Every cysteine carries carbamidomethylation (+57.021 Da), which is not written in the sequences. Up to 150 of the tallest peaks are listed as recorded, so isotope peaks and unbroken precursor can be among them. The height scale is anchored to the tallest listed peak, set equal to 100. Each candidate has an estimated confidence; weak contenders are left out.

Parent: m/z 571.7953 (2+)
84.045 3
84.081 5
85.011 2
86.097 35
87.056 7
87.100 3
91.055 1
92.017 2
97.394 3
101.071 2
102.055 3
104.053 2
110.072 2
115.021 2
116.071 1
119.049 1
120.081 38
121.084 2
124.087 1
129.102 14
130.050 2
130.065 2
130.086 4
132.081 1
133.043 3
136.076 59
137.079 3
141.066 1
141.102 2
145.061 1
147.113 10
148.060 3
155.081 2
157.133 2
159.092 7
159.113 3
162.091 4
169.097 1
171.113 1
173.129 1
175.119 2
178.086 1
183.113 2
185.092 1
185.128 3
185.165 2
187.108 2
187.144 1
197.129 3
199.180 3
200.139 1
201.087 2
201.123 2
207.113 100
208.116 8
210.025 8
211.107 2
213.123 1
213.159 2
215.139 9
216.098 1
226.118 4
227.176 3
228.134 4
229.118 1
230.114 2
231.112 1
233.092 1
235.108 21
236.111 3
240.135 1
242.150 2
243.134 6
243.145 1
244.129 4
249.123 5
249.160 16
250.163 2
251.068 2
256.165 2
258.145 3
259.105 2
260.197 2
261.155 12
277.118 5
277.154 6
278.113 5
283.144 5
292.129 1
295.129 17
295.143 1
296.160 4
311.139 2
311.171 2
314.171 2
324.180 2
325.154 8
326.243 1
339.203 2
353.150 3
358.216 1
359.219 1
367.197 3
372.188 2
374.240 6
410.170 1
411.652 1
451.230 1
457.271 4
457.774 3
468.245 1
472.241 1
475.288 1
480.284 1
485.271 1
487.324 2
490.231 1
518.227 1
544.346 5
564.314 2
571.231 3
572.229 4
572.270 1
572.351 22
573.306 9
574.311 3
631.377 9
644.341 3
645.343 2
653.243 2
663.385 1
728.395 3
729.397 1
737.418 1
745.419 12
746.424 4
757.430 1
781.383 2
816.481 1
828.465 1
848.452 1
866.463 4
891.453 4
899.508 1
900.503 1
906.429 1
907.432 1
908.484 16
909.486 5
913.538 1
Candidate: SFYNSGLLNK (confident)
Mods: none; Share of listed intensity explained: 60%; Backbone bonds with an ion: 8 of 9; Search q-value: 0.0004; Protein: UTP--glucose-1-phosphate uridylyltransferase (PLOB_00046257, A0ABN8PSH4); Protein positions: 248-257
Matched peaks:
m/z 147.113: y1 +K
m/z 261.155: y2 +N
m/z 374.240: y3 +L
m/z 487.324: y4 +L
m/z 544.346: y5 +G
m/z 631.377: y6 +S
m/z 745.419: y7 +N
m/z 908.484: y8 +Y
m/z 235.108: b2 +SF
m/z 129.102: y1-H2O
m/z 130.086: y1-NH3
m/z 243.145: y2-H2O
m/z 244.129: y2-NH3
m/z 728.395: y7-NH3
m/z 891.453: y8-NH3
m/z 207.113: a2
m/z 145.061: SG internal
m/z 171.113: GL internal
m/z 199.180: LL-CO internal
m/z 200.139: LN-CO internal
m/z 227.176: LL internal
m/z 228.134: LN internal
m/z 240.135: SGL-H2O internal
m/z 258.145: SGL internal
m/z 259.105: NSG internal
m/z 278.113: YN internal
m/z 283.144: FY-CO internal
m/z 311.139: FY internal
m/z 372.188: NSGL internal
m/z 84.081: K-NH3 immonium
m/z 86.097: L/I immonium
m/z 87.056: N immonium
m/z 120.081: F immonium
m/z 136.076: Y immonium
m/z 87.100: L/I immonium M+1
m/z 121.084: F immonium M+1
m/z 137.079: Y immonium M+1
m/z 208.116: a2 M+1
m/z 236.111: b2 M+1
m/z 729.397: y7-NH3 M+1
m/z 746.424: y7 M+1
m/z 909.486: y8 M+1
Likely co-fragmented peptide: EIAALAPPTMK [z=2] - b2 243.134, b3 314.171, y5 573.306, y6 644.341, y7 757.430, y8 828.465, y9 899.508

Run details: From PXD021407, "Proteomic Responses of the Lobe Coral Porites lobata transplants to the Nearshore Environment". The analysed material came from Porites lobata. Conditions of this sample: material: coral fragment; extract: host S9 post-mitochondrial protein fraction, tryptic digest. Enzyme used for proteolysis: trypsin. Mass spectrometer: Q Exactive. Fragmentation method: HCD.